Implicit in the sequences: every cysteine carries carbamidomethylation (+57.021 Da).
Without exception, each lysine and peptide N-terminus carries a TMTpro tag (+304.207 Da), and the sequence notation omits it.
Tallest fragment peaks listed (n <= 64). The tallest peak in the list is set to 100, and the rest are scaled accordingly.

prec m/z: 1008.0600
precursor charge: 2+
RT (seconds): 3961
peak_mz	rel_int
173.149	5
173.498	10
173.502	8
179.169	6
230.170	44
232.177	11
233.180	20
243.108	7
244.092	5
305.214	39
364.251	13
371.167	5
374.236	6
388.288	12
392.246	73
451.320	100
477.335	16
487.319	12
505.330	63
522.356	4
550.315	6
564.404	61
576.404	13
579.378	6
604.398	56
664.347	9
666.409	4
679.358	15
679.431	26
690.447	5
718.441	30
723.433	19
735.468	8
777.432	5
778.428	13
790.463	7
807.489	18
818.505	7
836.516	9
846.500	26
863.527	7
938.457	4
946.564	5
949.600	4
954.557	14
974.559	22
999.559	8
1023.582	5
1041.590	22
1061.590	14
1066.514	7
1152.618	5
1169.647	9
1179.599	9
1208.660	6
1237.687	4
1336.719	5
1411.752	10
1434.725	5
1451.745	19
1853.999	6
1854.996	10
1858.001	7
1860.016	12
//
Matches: {"SSAEVCQLLGSQK": 0.99}
Modifications: only the fixed ones; Elemental formula: C73[13C]14H149N19[15N]4O28S; Precursor mass error: +2.0 ppm; Share of listed intensity explained: 33%; Bonds covered: 11 of 12; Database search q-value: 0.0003; From protein: Heart development protein with EGF-like domains 1 (Heg1, A0A8I6ATG9); Location: 1189-1201; Taxon: Rattus norvegicus; Order taken from the database: S2-A3
Fragment annotation: intact tag (305.214); a1 (364.251); b1 (392.246); y1 (451.320); b3 (550.315); y2 (579.378); y3 (666.409); b4 (679.358); y4 (723.433); b5 (778.428); y5-H2O (818.505); y5 (836.516); b6 (938.457); y6 (949.600); b7 (1066.514); b8 (1179.599); y8 (1237.687)

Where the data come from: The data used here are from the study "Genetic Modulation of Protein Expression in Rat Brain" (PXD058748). The sample originates from Rattus norvegicus. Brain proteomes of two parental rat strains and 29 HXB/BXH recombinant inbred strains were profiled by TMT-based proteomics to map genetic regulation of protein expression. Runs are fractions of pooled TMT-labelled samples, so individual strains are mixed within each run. Recorded for this sample: material: whole brain. Digestion enzyme: trypsin. The instrument in this experiment was Orbitrap Fusion; ions were fragmented by HCD.